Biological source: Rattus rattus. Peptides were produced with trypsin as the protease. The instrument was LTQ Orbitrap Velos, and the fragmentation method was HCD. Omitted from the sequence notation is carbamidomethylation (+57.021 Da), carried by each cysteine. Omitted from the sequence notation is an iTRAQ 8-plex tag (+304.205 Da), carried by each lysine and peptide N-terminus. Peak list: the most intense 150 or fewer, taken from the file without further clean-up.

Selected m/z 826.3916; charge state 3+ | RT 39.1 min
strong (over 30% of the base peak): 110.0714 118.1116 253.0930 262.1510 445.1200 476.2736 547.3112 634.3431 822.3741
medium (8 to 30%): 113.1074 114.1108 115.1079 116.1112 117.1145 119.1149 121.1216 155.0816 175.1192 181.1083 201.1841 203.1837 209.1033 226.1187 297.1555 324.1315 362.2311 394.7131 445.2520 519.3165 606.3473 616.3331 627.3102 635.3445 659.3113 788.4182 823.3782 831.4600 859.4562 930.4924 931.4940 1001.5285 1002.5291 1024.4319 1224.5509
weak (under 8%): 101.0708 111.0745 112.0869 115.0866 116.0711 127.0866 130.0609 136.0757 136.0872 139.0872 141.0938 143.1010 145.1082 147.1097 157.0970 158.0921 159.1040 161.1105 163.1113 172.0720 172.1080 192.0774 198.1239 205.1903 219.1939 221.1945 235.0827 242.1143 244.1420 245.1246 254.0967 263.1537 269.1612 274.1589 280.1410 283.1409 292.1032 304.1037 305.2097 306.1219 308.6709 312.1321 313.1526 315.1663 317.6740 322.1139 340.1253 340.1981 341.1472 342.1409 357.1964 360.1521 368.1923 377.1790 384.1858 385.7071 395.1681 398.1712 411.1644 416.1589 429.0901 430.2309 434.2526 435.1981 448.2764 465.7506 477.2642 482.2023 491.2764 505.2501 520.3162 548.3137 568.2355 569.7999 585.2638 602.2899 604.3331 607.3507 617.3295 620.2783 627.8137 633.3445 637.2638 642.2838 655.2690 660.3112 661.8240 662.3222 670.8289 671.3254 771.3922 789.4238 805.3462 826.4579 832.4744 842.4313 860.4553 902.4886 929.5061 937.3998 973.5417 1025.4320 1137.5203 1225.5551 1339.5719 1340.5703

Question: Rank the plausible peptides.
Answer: GNASPGAAAHDSISDYGPQDSR
Chance of being right: 99%

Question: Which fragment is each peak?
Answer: 175.12 (y1 +R) | 262.15 (y2 +S) | 377.18 (y3 +D) | 602.29 (y5 +PQ) | 659.31 (y6 +G) | 822.37 (y7 +Y) | 937.40 (y8 +D) | 1024.43 (y9 +S) | 1137.52 (y10 +I) | 1224.55 (y11 +S) | 1339.57 (y12 +D) | 362.23 (b1 +G) | 476.27 (b2 +N) | 547.31 (b3 +A) | 634.34 (b4 +S) | 788.42 (b6 +PG) | 859.46 (b7 +A) | 930.49 (b8 +A) | 1001.53 (b9 +A) | 569.80 (b10(2+) +H) | 627.31 (b11(2+) +D) | 670.83 (b12(2+) +S) | 158.09 (y1-17) | 244.14 (y2-18) | 245.12 (y2-17) | 360.15 (y3-17) | 585.26 (y5-17) | 642.28 (y6-17) | 805.35 (y7-17) | 616.33 (b4-18) | 771.39 (b6-17) | 842.43 (b7-17) | 661.82 (b12-18(2+)) | 448.28 (a2) | 519.32 (a3) | 606.35 (a4) | 831.46 (a7) | 902.49 (a8) | 973.54 (a9) | 127.09 (int(PG-28)) | 155.08 (int(PG)) | 181.11 (int(AH-28)) | 198.12 (int(PQ-28)) | 209.10 (int(AH)) | 226.12 (int(PQ)) | 242.11 (int(SPG)) | 253.09 (int(HD)) | 280.14 (int(AAH)) | 283.14 (int(GPQ)) | 297.16 (int(PGAA)) | 313.15 (int(ASPG)) | 322.11 (int(HDS-18)) | 324.13 (int(AHD)) | 340.13 (int(HDS)) | 341.15 (int(PQD)) | 368.19 (int(PGAAA)) | 395.17 (int(AAHD)) | 398.17 (int(GPQD)) | 411.16 (int(AHDS)) | 505.25 (int(PGAAAH)) | 101.07 (immonium Q) | 110.07 (immonium H) | 112.09 (immonium R-17) | 136.08 (immonium Y) | 305.21 (intact tag) | 113.11 (reporter) | 114.11 (reporter) | 115.11 (reporter) | 116.11 (reporter) | 117.11 (reporter) | 118.11 (reporter) | 119.11 (reporter) | 121.12 (reporter) | 111.07 (immonium H M+1) | 254.10 (int(HD) M+1) | 263.15 (y2 M+1) | 520.32 (a3 M+1) | 548.31 (b3 M+1) | 607.35 (a4 M+1) | 617.33 (b4-18 M+1) | 627.81 (b11(2+) M+1) | 635.34 (b4 M+1) | 660.31 (y6 M+1) | 662.32 (b12-18(2+) M+1) | 671.33 (b12(2+) M+1) | 789.42 (b6 M+1) | 823.38 (y7 M+1) | 832.47 (a7 M+1) | 860.46 (b7 M+1) | 931.49 (b8 M+1) | 1002.53 (b9 M+1) | 1025.43 (y9 M+1) | 1225.56 (y11 M+1) | 1340.57 (y12 M+1)

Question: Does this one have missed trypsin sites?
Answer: It has none.

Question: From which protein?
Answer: Transcription factor 20 (Tcf20, A0A8I5YBI4, Rattus norvegicus), residues 995 to 1016.